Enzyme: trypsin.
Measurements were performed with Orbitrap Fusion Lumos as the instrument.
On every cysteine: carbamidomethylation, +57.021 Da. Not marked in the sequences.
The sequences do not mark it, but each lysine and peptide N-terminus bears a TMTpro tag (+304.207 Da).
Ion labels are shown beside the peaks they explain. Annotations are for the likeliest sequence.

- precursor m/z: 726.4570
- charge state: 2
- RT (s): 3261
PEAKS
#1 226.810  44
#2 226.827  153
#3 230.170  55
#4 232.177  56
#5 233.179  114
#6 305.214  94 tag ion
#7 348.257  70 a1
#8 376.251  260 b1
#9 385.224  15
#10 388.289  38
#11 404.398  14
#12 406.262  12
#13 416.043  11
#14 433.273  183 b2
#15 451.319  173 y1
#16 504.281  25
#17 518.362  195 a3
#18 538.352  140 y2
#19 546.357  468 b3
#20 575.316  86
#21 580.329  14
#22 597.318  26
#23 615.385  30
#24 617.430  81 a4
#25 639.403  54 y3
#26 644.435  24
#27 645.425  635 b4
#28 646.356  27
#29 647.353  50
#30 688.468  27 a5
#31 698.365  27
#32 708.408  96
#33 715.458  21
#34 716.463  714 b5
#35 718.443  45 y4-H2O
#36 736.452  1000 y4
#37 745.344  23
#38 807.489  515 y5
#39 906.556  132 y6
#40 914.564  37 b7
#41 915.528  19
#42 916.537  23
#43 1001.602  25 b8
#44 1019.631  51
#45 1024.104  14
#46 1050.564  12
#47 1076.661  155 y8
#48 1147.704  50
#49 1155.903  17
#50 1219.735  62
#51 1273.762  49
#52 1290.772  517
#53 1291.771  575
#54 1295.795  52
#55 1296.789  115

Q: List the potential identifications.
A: AGLVAPTSK
Match confidence: 99%